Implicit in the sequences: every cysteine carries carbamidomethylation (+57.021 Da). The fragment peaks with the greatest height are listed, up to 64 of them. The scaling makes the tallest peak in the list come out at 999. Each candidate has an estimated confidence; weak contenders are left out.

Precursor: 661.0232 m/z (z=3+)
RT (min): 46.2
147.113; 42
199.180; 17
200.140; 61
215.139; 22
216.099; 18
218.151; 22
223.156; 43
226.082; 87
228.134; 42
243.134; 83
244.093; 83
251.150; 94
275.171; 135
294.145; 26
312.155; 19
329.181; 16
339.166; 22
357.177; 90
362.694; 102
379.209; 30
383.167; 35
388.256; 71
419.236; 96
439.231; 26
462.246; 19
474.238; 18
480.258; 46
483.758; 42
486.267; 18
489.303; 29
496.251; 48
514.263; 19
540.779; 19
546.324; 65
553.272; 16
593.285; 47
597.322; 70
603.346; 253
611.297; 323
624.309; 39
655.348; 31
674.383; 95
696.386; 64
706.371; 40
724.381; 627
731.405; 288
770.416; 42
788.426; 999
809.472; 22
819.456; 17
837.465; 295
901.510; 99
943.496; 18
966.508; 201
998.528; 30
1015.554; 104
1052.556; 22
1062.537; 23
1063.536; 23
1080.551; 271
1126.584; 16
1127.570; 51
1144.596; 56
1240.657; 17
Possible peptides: {"HLGATMIIENLGGAGGTIGAK": "secure, 99%"}
Monoisotopic mass: 1980.0462 Da; Precursor mass error: +0.8 ppm; Explained intensity: 95%; Bonds covered: 18 of 20; Protein: Probable extra-cytoplasmic solute receptor (H16_A0198, Q0KF71); Residues: 60-80; Neutral mass: 1980.048 Da; Order taken from the database: H1-L2, G3-A4
Peak assignments:
* 147.113 = y1 +K
* 218.151 = y2 +A
* 275.171 = y3 +G
* 388.256 = y4 +I
* 489.303 = y5 +T
* 546.324 = y6 +G
* 603.346 = y7 +G
* 674.383 = y8 +A
* 731.405 = y9 +G
* 788.426 = y10 +G
* 901.510 = y11 +L
* 1015.554 = y12 +N
* 1144.596 = y13 +E
* 251.150 = b2 +HL
* 379.209 = b4 +GA
* 480.258 = b5 +T
* 611.297 = b6 +M
* 724.381 = b7 +I
* 362.694 = b7++
* 837.465 = b8 +I
* 419.236 = b8++
* 966.508 = b9 +E
* 483.758 = b9++
* 1080.551 = b10 +N
* 540.779 = b10++
* 597.322 = b11++ +L
* 200.140 = y2-H2O
* 329.181 = y8-NH3++
* 770.416 = y10-H2O
* 998.528 = y12-NH3
* 1126.584 = y13-H2O
* 1127.570 = y13-NH3
* 1240.657 = y14-NH3
* 462.246 = b5-H2O
* 593.285 = b6-H2O
* 706.371 = b7-H2O
* 819.456 = b8-H2O
* 1062.537 = b10-H2O
* 223.156 = a2
* 696.386 = a7
* 809.472 = a8
* 1052.556 = a10
* 655.348 = prec-NH3+++
* 215.139 = int. TI
* 216.099 = int. GGT
* 226.082 = int. EN-H2O
* 228.134 = int. NL
* 243.134 = int. IE
* 244.093 = int. EN
* 339.166 = int. IEN-H2O
* 357.177 = int. IEN
* 1063.536 = b10-H2O isotope

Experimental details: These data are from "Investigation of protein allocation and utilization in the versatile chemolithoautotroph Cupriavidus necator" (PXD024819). The specimen is from Cupriavidus necator H16. Sample conditions: strain: H16 (DSM 428); genome: GCA_000009285.2; material: whole cells; setting: chemostat steady state; medium: minimal medium, ammonium limitation (fructose carbon source); dilution rate: 0.20 per hour. Protease for the digest: trypsin. Acquisition details: instrument Q Exactive HF, fragmentation HCD.